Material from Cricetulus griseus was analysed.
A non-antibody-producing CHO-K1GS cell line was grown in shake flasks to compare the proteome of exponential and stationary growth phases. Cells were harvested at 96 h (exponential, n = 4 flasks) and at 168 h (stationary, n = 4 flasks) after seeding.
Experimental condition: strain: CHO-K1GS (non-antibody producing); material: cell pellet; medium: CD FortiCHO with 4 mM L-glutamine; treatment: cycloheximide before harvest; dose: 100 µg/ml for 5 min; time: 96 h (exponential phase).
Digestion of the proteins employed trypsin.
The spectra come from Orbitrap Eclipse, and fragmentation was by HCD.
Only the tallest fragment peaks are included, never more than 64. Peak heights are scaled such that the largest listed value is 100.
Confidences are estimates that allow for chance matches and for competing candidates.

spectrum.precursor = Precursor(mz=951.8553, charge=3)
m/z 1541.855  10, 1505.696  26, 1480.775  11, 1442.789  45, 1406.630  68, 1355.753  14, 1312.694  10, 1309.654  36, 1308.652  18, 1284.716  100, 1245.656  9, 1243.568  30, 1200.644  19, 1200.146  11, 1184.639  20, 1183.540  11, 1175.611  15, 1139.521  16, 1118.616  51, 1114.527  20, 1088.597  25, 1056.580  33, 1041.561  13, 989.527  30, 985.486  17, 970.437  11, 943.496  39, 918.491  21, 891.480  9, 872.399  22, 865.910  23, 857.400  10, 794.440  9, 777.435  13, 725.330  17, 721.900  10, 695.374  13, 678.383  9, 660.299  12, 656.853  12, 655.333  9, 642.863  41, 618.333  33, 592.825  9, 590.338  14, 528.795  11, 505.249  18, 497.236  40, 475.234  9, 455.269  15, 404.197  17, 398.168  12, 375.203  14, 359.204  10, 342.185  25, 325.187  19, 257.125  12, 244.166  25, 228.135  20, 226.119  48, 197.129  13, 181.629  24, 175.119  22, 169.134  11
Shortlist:
#1 LPMLYPEVIQQVSAPVVASTTQEKPK: 0.98
Modifications: none; Formula: C129H213N31O39S; Theoretical neutral mass: 2852.5358 Da; Matched intensity: 50%; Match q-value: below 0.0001; Precursor neutral mass: 2852.544 Da
Fragment matches:
| m/z | ion |
|---|---|
| 244.166 | y2 |
| 918.491 | y8 |
| 989.527 | y9 |
| 1088.597 | y10 |
| 1284.716 | y12 |
| 642.863 | y12++ |
| 1355.753 | y13 |
| 678.383 | y13++ |
| 1442.789 | y14 |
| 721.900 | y14++ |
| 1541.855 | y15 |
| 1118.616 | y21++ |
| 1200.146 | y22++ |
| 342.185 | b3 |
| 455.269 | b4 |
| 618.333 | b5 |
| 943.496 | b8 |
| 1056.580 | b9 |
| 1184.639 | b10 |
| 1312.694 | b11 |
| 590.338 | a5 |
| 169.134 | int PV-CO |
| 197.129 | int PV |
| 228.135 | int QV |
| 257.125 | int QQ |
| 505.249 | int PMLY |
| 695.374 | int PEVIQQ |
| 1200.644 | y22++ M+1 |
Likely interfering peptide: GDPQVYEELFSYAC[Carbamidomethyl]PK/2 at m/z 951.94, with b4 398.168, y3 404.197, y4 475.234, b5 497.236, b6 660.299, y6 725.330, y7 872.399, y8 985.486, y9 1114.527, y10 1243.568, y11 1406.630, y12 1505.696